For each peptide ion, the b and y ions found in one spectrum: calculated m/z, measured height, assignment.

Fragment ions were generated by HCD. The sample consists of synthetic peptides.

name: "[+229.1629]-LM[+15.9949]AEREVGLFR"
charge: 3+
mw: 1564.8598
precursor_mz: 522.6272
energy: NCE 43
mz_array: [175.119, 492.293, 591.361, 343.254, 438.756, 537.794, 720.404, 538.796, 566.305, 322.187, 490.290, 435.271, 503.277, 561.327, 622.847, 423.739, 488.260, 690.369]
intensity_array: [100, 70, 51, 35, 31, 30, 26, 24, 20, 19, 11, 9, 5, 5, 4, 2, 2, 2]
assignment: ["y1", "y4", "y5", "b1", "y7++", "b7++", "y6", "y9++", "b8++", "y2", "b2", "y3", "y8++", "b3", "b9++", "b5++", "b6++", "b4"]

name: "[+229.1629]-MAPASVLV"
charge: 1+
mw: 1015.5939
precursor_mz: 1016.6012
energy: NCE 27
mz_array: [432.248, 786.438, 899.522, 687.370, 361.211, 585.361, 600.338, 656.398, 529.301, 231.170]
intensity_array: [100, 83, 68, 41, 28, 26, 23, 16, 5, 1]
assignment: ["b2", "b6", "b7", "b5", "b1", "y6", "b4", "y7", "b3", "y2"]

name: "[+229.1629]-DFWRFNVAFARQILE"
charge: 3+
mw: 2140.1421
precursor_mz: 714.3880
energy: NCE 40
mz_array: [633.335, 345.197, 706.869, 492.266, 947.531, 898.983, 742.388, 820.438, 261.145, 417.727, 678.345, 729.425, 148.060, 548.282, 597.817, 1307.711, 1046.599, 1160.642, 825.449, 834.446, 658.388, 1265.663, 491.261]
intensity_array: [100, 83, 71, 63, 62, 58, 55, 40, 36, 36, 35, 29, 28, 28, 28, 25, 17, 15, 13, 11, 9, 8, 7]
assignment: ["b8++", "b1", "b9++", "b2", "y8", "y14++", "b10++", "b11++", "y2", "b4++", "b3", "y6", "y1", "b6++", "b7++", "y11", "y9", "y10", "y13++", "b4", "y5", "b8", "b5++"]

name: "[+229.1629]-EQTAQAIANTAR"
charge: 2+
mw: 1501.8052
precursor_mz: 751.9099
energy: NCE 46
mz_array: [175.119, 787.415, 359.213, 659.356, 588.319, 858.452, 487.271, 246.156, 532.284, 915.501, 347.204, 716.405, 645.368, 461.247, 971.536, 1016.548, 1144.607, 844.464, 1042.573]
intensity_array: [100, 79, 61, 57, 51, 49, 43, 17, 15, 11, 10, 10, 8, 7, 7, 6, 6, 5, 3]
assignment: ["y1", "b5", "b1", "b4", "b3", "b6", "b2", "y2", "y5", "y9", "y3", "y7", "y6", "y4", "b7", "y10", "y11", "y8", "b8"]

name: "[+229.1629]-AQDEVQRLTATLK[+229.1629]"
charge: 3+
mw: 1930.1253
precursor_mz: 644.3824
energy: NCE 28
mz_array: [544.293, 694.427, 528.785, 629.906, 673.335, 376.276, 590.407]
intensity_array: [100, 100, 50, 50, 50, 25, 25]
assignment: ["b3", "y10++", "b7++", "y9++", "b4", "y1", "y3"]

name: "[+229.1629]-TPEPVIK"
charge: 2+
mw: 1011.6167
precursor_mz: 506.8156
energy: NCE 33
mz_array: [557.313, 753.434, 260.197, 147.113, 866.518, 331.218, 456.318, 654.366, 682.413]
intensity_array: [100, 95, 50, 48, 24, 22, 21, 9, 6]
assignment: ["b3", "b5", "y2", "y1", "b6", "b1", "y4", "b4", "y6"]

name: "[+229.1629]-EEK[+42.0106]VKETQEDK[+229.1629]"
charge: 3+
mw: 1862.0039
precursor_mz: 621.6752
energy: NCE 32
mz_array: [622.340, 620.345, 748.404, 491.303, 376.276, 849.452, 978.494, 443.266, 558.311, 1014.567, 1115.615, 374.706, 507.787, 885.524]
intensity_array: [100, 27, 20, 16, 15, 12, 4, 2, 2, 2, 2, 1, 1, 1]
assignment: ["b8++", "y3", "y4", "y2", "y1", "y5", "y6", "b5++", "b7++", "b6", "b7", "y4++", "b6++", "b5"]

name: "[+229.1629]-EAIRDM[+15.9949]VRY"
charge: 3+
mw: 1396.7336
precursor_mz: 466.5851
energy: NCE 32
mz_array: [430.250, 407.735, 359.213, 543.334, 350.221, 437.251, 182.081, 481.252, 530.787, 584.286, 699.313]
intensity_array: [100, 53, 47, 47, 24, 24, 18, 12, 12, 12, 12]
assignment: ["b2", "b5++", "b1", "b3", "b4++", "y3", "y1", "b6++", "b7++", "y4", "y5"]

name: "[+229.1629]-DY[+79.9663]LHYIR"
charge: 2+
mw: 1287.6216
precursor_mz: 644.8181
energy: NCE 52
mz_array: [345.197, 175.119, 588.227, 701.311, 288.203, 451.266, 588.325, 838.370]
intensity_array: [100, 82, 81, 29, 18, 13, 7, 2]
assignment: ["b1", "y1", "b2", "b3", "y2", "y3", "y4", "b4"]

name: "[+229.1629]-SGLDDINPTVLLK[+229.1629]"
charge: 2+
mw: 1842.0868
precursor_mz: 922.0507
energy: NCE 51
mz_array: [717.362, 602.335, 374.224, 317.202, 376.276, 487.308, 944.489, 489.360, 830.446, 602.444, 701.512]
intensity_array: [100, 41, 28, 24, 20, 13, 10, 9, 7, 5, 1]
assignment: ["b5", "b4", "b2", "b1", "y1", "b3", "b7", "y2", "b6", "y3", "y4"]

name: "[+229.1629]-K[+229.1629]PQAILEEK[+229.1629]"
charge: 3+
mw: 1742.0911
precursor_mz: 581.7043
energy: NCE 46
mz_array: [406.773, 442.292, 587.428, 376.276, 634.361, 747.445, 505.318, 294.218, 498.834, 812.539, 883.577, 1156.677, 342.744, 860.529, 931.566, 555.376, 619.897, 996.661, 684.419, 1059.625]
intensity_array: [100, 62, 54, 51, 41, 40, 39, 22, 22, 15, 14, 13, 9, 9, 9, 6, 5, 5, 2, 2]
assignment: ["b3++", "b4++", "b1", "y1", "y3", "y4", "y2", "b1++", "b5++", "b3", "b4", "y8", "b2++", "y5", "y6", "b6++", "b7++", "b5", "b8++", "y7"]

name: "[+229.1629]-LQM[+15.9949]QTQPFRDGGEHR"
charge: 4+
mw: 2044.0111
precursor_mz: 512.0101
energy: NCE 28
mz_array: [535.760, 599.789, 650.313, 471.313, 618.348, 312.178, 357.509, 714.342, 175.119, 343.254, 746.407, 555.263, 278.135, 847.455, 413.699, 498.242, 525.576]
intensity_array: [100, 28, 27, 26, 10, 9, 7, 7, 6, 5, 4, 3, 2, 2, 1, 1, 1]
assignment: ["y9++", "y10++", "y11++", "b2", "b3", "y2", "y9+++", "y12++", "y1", "b1", "b4", "y5", "y5++", "b5", "y7++", "y4", "y13+++"]

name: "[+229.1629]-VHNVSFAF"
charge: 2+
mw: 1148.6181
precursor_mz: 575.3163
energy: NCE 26
mz_array: [383.724, 492.777, 340.208, 457.258, 679.409, 766.441, 580.340, 237.123, 166.086, 913.509, 466.298, 984.546, 329.239, 471.224]
intensity_array: [100, 76, 75, 57, 44, 39, 27, 25, 20, 17, 16, 8, 5, 3]
assignment: ["b5++", "b7++", "b4++", "b6++", "b4", "b5", "b3", "y2", "y1", "b6", "b2", "b7", "b1", "y4"]